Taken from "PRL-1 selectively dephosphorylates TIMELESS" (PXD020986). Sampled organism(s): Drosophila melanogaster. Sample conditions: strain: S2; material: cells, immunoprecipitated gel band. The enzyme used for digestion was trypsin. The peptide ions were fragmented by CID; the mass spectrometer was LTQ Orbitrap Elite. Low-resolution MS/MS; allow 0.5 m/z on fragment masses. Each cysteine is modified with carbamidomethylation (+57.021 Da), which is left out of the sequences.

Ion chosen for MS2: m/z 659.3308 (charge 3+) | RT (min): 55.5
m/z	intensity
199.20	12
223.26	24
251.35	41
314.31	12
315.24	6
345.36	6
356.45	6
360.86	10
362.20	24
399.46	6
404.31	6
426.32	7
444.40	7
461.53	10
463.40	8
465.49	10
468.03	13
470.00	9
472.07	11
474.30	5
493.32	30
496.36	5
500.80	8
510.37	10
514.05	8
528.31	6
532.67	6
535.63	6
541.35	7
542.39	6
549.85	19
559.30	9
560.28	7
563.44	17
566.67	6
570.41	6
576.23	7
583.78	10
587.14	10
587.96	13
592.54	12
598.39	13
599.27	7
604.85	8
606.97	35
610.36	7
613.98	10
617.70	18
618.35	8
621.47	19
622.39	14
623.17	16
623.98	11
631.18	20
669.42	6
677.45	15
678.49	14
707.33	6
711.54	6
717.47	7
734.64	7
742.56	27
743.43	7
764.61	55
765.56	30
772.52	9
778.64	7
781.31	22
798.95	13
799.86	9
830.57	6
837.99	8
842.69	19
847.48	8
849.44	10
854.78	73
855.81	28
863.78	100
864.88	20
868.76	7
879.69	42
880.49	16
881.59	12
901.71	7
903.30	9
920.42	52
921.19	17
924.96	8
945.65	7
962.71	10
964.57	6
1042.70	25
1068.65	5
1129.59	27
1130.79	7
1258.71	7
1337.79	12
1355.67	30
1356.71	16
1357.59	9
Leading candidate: HIELKPESYDSNFIQR
Reliability: 99%
Lower-ranked matches: none
Modified residues: none | Elemental formula: C88H134N24O28 | Mass error: -4.7 ppm | Cleavages seen: 14 of 15 | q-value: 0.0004 | Protein's organism: Drosophila melanogaster | Neutral mass: 1974.971 Da
Marked peaks:
y4	563.44
y5	677.45
y6	764.61
y7	879.69
y8	1042.70
y9	1129.59
y10	1258.71
y11	1355.67
y12++	742.56
y13++	798.95
y14++	863.78
y15++	920.42
y15+++	613.98
b2	251.35
b4	493.32
b5	621.47
b7	847.48
b8++	468.03
b10++	606.97
b13++	781.31
b15++	901.71
y14-H2O++	854.78
b3-H2O	362.20
b7-NH3	830.57
a2	223.26
y6 iso1	765.56
y7 iso1	880.49
y9 iso1	1130.79
y11 iso1	1356.71